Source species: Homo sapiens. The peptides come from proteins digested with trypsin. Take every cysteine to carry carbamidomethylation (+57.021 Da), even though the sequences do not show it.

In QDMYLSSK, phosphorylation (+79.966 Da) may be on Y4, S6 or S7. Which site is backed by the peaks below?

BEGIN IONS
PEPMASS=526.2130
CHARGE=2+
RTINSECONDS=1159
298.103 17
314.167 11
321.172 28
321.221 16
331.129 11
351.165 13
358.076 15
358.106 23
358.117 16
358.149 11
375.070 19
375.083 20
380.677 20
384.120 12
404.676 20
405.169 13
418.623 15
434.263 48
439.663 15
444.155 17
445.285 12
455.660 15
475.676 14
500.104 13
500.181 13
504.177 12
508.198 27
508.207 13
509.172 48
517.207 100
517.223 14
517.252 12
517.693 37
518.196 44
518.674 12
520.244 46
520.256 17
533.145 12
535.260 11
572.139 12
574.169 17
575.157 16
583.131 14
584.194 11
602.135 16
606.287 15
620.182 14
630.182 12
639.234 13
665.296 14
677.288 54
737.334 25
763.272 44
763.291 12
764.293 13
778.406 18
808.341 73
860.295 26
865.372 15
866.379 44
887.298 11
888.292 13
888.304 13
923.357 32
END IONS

The site that agrees with y3 at 321.172 and y4 at 434.263 is Y4 and not S6. When tested against y3 at 321.172 and y4 at 434.263, the placement at Y4 holds and the placement at S7 does not. Y4 carries the modification: QDMY[Phospho]LSSK.

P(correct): 99%
Fragment ions: 321.172 (y3), 434.263 (y4), 677.288 (y5), 808.341 (y6), 404.676 (y6²⁺), 923.357 (y7), 358.106 (b3-NH3), 887.298 (b7-H2O), 888.292 (b7-NH3), 517.207 (p-H2O²⁺), 517.693 (p-NH3²⁺), 444.155 (internal-Y[Phospho]LS), 518.196 (p-NH3²⁺ iso1), 888.304 (b7-H2O iso1)